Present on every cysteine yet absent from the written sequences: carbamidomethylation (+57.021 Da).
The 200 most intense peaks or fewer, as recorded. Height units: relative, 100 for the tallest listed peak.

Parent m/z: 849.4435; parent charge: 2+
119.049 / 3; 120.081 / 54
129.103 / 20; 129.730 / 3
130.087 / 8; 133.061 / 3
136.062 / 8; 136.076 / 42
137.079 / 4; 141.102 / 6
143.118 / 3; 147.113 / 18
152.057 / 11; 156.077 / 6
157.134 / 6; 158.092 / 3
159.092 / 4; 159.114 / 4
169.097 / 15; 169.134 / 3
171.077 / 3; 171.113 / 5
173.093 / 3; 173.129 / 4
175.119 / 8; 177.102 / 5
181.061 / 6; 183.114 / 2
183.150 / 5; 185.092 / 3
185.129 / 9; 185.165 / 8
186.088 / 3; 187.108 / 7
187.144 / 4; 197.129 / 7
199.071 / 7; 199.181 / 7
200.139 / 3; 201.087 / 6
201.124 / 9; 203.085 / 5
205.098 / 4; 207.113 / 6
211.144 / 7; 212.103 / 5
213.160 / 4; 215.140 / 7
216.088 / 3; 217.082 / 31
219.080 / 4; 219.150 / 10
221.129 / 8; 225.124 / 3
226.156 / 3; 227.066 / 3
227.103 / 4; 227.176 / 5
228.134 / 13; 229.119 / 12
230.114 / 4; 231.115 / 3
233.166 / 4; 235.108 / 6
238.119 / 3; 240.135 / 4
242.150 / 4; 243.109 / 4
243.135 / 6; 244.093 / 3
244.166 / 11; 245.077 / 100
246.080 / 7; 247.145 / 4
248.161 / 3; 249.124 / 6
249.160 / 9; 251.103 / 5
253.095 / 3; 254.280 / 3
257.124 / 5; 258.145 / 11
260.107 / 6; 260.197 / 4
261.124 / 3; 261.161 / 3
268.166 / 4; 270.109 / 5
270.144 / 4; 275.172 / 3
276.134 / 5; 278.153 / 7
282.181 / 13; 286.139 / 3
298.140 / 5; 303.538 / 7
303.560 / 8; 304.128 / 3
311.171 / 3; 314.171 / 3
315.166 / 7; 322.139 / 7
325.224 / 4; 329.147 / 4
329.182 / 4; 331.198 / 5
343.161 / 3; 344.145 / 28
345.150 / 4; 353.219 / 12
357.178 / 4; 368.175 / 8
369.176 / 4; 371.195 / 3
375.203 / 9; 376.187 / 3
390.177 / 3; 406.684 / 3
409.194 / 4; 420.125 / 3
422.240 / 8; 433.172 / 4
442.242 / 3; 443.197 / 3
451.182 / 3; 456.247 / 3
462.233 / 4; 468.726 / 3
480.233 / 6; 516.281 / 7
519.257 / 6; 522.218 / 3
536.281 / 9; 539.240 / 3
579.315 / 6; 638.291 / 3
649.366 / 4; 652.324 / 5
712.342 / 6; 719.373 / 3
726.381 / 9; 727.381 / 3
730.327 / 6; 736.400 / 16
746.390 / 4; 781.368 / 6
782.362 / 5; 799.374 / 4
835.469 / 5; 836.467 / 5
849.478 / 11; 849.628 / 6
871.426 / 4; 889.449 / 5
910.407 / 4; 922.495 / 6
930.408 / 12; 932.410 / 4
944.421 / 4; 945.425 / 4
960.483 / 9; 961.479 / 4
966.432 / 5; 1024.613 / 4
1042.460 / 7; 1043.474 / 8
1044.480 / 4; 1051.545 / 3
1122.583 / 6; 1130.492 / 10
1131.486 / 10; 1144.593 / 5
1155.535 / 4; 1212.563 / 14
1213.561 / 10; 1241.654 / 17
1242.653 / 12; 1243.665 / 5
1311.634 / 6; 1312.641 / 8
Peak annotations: y1+ +K (147.113), y2+ +P (244.166), y3+ +S (331.198), y5+ +TF (579.315), y6+ +F (726.381), y7+ +Y (889.449), y8+ +A (960.483), y11+ +PAL (1241.654), b2+ +DE (245.077), b3+ +V (344.145), y1-H2O+ (129.103), y1-NH3+ (130.087), y2-H2O+ (226.156), y3-NH3+ (314.171), b2-H2O+ (227.066), a2+ (217.082), LPA internal (282.181), PALA internal (353.219), PALAY internal (516.281), imm. F (120.081), imm. Y (136.076), imm. Y M+1 (137.079), b2+ M+1 (246.080), b3+ M+1 (345.150), y6+ M+1 (727.381), y8+ M+1 (961.479), y11+ M+1 (1242.653), y11+ M+2 (1243.665)
Peptide candidates: {"DEVLPALAYFTFSPK": "99%"}
Monoisotopic mass: 1696.8712 Da | Precursor error: +0.7 ppm | Backbone bonds with an ion: 10 of 14 | Precursor neutral mass: 1696.872 Da
Probably mixed in: FVEAQHSENLGVIAESVSLNFQK (3+), giving b2+ (247.145), y2+ (275.172), b3+ (376.187), y3+ (422.240), y4+ (536.281), y5+ (649.366), b6+ (712.342), y6+ (736.400), b7+ (799.374), y7+ (835.469), y8+ (922.495), b9+ (1042.460), y9+ (1051.545), y10+ (1122.583), b11+ (1212.563), b12+ (1311.634)

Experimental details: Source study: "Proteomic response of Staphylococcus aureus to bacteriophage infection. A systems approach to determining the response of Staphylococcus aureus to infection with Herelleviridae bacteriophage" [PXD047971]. This one is from Staphylococcus aureus. Experimental condition: strain: SA191REV (sequence type 239); material: cells; medium: LB. Peptides were generated by digestion with trypsin. Instrument used: Q Exactive HF.